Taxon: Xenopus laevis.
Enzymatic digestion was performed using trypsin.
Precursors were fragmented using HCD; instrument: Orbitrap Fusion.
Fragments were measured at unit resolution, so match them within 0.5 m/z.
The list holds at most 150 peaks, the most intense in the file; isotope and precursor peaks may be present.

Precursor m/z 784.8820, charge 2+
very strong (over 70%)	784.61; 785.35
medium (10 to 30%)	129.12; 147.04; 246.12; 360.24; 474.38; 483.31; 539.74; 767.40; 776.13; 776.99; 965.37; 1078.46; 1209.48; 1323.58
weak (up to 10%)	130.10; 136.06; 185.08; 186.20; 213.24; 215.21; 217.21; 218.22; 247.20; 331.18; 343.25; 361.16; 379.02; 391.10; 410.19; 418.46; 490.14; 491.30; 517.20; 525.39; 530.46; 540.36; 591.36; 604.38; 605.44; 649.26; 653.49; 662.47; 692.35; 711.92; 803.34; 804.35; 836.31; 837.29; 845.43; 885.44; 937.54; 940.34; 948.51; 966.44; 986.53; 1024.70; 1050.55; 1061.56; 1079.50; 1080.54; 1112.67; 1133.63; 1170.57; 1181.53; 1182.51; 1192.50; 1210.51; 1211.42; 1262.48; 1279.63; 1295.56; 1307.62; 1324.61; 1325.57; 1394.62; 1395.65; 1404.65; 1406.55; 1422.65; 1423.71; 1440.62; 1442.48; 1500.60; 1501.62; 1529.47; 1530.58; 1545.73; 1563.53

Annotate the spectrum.
147.04 -> y1 +K, 246.12 -> y2 +V, 360.24 -> y3 +N, 491.30 -> y4 +M, 604.38 -> y5 +L, 1440.62 -> y11, 836.31 -> b6, 965.37 -> b7 +E, 483.31 -> b7^2, 1078.46 -> b8 +L, 539.74 -> b8^2, 1209.48 -> b9 +M, 605.44 -> b9^2, 1323.58 -> b10 +N, 662.47 -> b10^2, 1422.65 -> b11 +V, 129.12 -> y1-H2O, 343.25 -> y3-NH3, 1192.50 -> b9-NH3, 1404.65 -> b11-H2O, 517.20 -> a4, 1181.53 -> a9, 1295.56 -> a10, 1394.62 -> a11, 776.13 -> prec-H2O^2, 136.06 -> Y immonium, 361.16 -> y3 isotope, 966.44 -> b7 isotope, 1079.50 -> b8 isotope, 1210.51 -> b9 isotope, 1324.61 -> b10 isotope

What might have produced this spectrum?
#1 QMREYQELMNVK, near certain, 99%

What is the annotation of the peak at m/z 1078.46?
m/z 1078.46 represents b8, namely the first 8 residues (QMREYQEL), charge 1+.

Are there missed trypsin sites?
missed=1; after R3.

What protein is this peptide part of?
IF rod domain-containing protein (krt59.L, A0A974DPX5), residues 415 to 426; number of other genes with the same peptide: 1.